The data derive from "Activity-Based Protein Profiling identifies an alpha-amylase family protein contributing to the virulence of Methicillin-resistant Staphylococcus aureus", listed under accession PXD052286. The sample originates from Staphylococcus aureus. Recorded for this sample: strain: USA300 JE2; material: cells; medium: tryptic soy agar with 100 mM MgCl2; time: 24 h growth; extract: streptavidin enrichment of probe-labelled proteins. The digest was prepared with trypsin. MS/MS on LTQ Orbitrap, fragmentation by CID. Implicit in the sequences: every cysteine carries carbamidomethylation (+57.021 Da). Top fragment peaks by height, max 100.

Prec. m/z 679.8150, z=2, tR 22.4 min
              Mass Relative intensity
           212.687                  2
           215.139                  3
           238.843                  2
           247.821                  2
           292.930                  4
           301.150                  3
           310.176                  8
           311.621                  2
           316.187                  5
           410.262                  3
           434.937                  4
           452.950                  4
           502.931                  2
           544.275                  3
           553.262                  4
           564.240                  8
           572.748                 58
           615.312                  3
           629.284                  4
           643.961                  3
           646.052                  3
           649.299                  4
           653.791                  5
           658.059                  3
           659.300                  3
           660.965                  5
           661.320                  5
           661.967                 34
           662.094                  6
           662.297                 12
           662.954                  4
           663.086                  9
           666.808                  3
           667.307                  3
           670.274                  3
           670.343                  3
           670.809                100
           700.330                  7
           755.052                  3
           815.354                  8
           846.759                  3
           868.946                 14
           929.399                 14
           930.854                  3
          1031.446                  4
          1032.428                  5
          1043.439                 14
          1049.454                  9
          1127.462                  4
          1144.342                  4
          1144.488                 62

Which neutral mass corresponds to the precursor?
1357.615 Da; that is (m/z − 1.00728) times 2.

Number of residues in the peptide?
Number of residues: 11.

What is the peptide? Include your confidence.
TLTNNDFNEYK, 0.99

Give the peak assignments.
215.139  b2
310.176  y2
316.187  b3
544.275  b5
553.262  y4
564.240  y9-NH3++
572.748  y9++
629.284  y10++
659.300  b6
670.809  precursor-H2O++
700.330  y5
815.354  y6
929.399  y7
1031.446  b9-H2O
1032.428  b9-NH3
1043.439  y8
1049.454  b9
1127.462  y9-NH3
1144.488  y9